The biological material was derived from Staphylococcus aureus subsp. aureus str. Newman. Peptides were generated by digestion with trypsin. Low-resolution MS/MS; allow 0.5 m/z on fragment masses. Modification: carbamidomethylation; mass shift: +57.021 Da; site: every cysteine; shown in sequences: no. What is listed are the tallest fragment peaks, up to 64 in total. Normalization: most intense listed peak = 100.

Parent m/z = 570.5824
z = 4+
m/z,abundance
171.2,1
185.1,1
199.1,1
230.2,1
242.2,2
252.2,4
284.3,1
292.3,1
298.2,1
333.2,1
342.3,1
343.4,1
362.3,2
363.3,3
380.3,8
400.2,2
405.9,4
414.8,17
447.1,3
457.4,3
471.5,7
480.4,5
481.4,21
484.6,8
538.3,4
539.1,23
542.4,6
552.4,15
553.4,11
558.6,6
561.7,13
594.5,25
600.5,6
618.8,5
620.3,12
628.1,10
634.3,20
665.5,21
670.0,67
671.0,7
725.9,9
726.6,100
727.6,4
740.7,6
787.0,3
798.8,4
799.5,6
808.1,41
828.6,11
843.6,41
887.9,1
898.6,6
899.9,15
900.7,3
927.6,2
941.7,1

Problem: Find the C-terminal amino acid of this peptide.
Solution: K = lysine.

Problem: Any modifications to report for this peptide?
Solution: Yes. Present: a heavy SILAC label on K1, a heavy SILAC label on K2 and a heavy SILAC label on K20.

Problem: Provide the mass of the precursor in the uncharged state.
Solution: 2278.300 Da. Working: subtract the proton mass 1.00728 from the m/z, then multiply by 4.

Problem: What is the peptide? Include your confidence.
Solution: K[+8.0142]K[+8.0142]LEPQDIAEAVLYALTQPK[+8.0142]
Probability correct: 99%

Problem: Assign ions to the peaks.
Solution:
252.2	y2
380.3	y3
481.4	y4
594.5	y5
665.5	y6
828.6	y7
414.8	y7^2+
941.7	y8
471.5	y8^2+
740.7	b6
620.3	b11^2+
670.0	b12^2+
726.6	b13^2+
808.1	b14^2+
539.1	b14^3+
843.6	b15^2+
899.9	b16^2+
634.3	b17^3+
362.3	y3-18
363.3	y3-17

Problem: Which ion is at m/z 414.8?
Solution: The peak at m/z 414.8 is assigned to y7^2+, which represents the last 7 residues (YALTQPK), charge 2+.

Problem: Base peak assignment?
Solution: The ion observed at m/z 726.6 is b13^2+. It represents the first 13 residues (KKLEPQDIAEAVL), charge 2+.

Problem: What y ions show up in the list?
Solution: y2, y3, y4, y5, y6, y7 and y8.